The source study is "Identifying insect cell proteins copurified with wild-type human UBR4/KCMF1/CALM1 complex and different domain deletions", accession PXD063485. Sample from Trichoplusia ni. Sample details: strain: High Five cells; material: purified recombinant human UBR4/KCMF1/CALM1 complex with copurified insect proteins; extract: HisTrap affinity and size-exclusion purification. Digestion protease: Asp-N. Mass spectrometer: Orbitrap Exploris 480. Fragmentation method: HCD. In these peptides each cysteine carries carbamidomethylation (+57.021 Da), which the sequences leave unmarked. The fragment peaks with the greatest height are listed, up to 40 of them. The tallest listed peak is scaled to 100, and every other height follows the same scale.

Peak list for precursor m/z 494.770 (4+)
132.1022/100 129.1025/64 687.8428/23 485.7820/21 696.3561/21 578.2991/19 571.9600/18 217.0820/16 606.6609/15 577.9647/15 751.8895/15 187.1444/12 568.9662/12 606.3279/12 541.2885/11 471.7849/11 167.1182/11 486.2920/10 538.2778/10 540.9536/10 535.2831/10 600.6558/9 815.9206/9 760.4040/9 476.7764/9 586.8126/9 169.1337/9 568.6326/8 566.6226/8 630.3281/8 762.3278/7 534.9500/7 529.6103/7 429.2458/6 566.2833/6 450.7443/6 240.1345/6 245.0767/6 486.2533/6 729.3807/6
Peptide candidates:
* DEKLKDKISDSDKQTIL (0.99)
PTMs: none
Elemental formula: C84H146N22O32
Bond coverage: 11 of 16
Measured neutral mass: 1975.051 Da
Order not shown by the fragments: D1-E2, K3-L4, K5-D6, K7-I8, S9-D10
Fragment ions:
132.1022/100(y1) 129.1025/64(unknown) 687.8428/23(b12 2+) 485.7820/21(b8 2+) 696.3561/21(unknown) 578.2991/19(b10-NH3 2+) 571.9600/18(unknown) 217.0820/16(a2) 606.6609/15(unknown) 577.9647/15(b15 3+) 751.8895/15(b13 2+) 187.1444/12(unknown) 568.9662/12(unknown) 606.3279/12(unknown) 541.2885/11(unknown) 471.7849/11(unknown) 167.1182/11(unknown) 486.2920/10(unknown) 538.2778/10(unknown) 540.9536/10(unknown) 535.2831/10(unknown) 600.6558/9(unknown) 815.9206/9(b14 2+) 760.4040/9(unknown) 476.7764/9(b8-H2O 2+) 586.8126/9(b10 2+) 169.1337/9(unknown) 568.6326/8(unknown) 566.6226/8(unknown) 630.3281/8(b11 2+) 762.3278/7(unknown) 534.9500/7(unknown) 529.6103/7(unknown) 429.2458/6(unknown) 566.2833/6(unknown) 450.7443/6(unknown) 240.1345/6(unknown) 245.0767/6(b2) 486.2533/6(b4) 729.3807/6(b6)